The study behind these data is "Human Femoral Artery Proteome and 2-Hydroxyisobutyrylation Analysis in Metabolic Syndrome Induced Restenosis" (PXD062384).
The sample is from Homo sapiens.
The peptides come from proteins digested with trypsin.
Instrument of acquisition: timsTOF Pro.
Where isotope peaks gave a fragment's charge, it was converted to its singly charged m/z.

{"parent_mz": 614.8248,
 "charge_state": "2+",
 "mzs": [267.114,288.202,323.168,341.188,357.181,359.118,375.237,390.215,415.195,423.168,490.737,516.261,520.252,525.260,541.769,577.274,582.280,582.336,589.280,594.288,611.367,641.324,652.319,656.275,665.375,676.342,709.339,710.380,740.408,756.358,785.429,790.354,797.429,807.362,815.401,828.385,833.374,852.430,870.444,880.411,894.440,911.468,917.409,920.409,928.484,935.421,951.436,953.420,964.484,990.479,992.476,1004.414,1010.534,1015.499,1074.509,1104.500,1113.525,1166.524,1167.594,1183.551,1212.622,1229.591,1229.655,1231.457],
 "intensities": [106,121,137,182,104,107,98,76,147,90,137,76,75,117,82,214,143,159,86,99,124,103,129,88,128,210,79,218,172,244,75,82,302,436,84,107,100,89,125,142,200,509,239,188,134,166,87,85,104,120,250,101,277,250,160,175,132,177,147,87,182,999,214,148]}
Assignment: AFVNSQIQGHK
Certainty: almost certain, 99%
Modified residues: none
Formula: C54H85N17O16
Monoisotopic mass: 1227.6360 Da
Mass error: -0.8 ppm
Share of listed intensity explained: 22%
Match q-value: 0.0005
Measured neutral mass: 1227.635 Da
Order not fixed by the main ion series: A1-F2, I7-Q8, G9-H10
Fragment matches:
341.188 → y3
390.215 → y7-H2O²⁺
415.195 → b4-NH3
541.769 → b10²⁺
582.336 → y5
710.380 → y6
797.429 → y7
870.444 → b8-H2O
894.440 → y8-NH3
911.468 → y8
1010.534 → y9